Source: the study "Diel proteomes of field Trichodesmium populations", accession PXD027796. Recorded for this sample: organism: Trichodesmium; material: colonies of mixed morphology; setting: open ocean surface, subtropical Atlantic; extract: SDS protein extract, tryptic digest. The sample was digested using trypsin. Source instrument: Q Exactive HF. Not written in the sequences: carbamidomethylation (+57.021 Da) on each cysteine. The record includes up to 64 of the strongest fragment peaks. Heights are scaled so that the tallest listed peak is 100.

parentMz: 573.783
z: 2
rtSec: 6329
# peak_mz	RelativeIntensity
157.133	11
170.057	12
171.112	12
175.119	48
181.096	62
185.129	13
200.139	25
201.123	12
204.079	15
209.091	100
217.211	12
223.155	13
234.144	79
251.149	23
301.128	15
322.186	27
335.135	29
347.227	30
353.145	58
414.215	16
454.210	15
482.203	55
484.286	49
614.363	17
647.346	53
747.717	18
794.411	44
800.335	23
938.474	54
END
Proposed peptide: [Gln->pyro-Glu]-QPGSFYHLSK
Probability: 99%
Elemental formula: C54H75N13O15
Calculated monoisotopic mass: 1145.5506 Da
Intensity explained: 76%
Bonds covered: 6 of 9
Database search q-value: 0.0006
Precursor neutral mass: 1145.551 Da
Order not fixed by the main ion series: Q1-P2, G3-S4, S9-K10
Assigned peaks: b2+ = 209.091; y2+ = 234.144; a2+ = 181.096; b4+ = 353.145; b5-H2O+ = 482.203; y8+ = 938.474; y5+ = 647.346; y4+ = 484.286; y6+ = 794.411; y3+ = 347.227; b4-H2O+ = 335.135; internal-HL = 251.149; b7+ = 800.335; internal-YHL = 414.215; internal-YH = 301.128; internal-HL-CO = 223.155; internal-LS = 201.123